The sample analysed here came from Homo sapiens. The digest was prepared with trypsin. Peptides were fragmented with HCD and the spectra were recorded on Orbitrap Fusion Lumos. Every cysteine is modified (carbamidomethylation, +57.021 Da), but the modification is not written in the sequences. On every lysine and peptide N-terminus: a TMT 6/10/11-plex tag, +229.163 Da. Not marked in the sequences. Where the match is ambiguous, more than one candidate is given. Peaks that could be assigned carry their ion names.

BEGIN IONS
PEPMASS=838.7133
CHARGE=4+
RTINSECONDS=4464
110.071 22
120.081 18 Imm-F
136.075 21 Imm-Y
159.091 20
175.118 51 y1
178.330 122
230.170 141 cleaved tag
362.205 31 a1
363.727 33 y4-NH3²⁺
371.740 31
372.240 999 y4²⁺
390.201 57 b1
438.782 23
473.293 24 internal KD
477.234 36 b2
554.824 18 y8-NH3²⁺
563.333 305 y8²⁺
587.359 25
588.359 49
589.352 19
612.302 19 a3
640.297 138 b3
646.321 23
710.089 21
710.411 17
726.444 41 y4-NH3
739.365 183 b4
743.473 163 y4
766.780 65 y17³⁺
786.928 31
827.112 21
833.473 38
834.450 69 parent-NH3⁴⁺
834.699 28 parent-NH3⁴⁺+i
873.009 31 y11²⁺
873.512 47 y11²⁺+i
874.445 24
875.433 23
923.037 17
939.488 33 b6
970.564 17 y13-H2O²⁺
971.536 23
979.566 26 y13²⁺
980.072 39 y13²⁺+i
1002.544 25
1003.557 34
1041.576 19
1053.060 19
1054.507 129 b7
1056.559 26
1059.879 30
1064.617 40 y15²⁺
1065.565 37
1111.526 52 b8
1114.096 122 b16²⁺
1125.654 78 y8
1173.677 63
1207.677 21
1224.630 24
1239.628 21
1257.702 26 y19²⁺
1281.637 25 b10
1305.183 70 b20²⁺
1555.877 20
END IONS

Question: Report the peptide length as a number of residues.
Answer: 24 amino acid residues.

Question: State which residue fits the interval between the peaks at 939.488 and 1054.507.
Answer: gap=115.019; residue=asparagine (N) with deamidation; residue mass=115.027

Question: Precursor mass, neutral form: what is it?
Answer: Using (m/z − 1.00728) × 4, the mass is 3350.824 Da.

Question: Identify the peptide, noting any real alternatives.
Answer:
1) CSYVVTN(deam)GLGINVFKDPVADPNKR (prob. 0.99)

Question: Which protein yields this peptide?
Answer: Nicotinamide phosphoribosyltransferase (NAMPT, P43490), residues 401 to 424.

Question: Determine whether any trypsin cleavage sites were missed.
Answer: 2 found, after K15 and K23.

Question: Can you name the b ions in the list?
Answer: b1, b2, b3, b4, b6, b7, b8, b10, b16 and b20.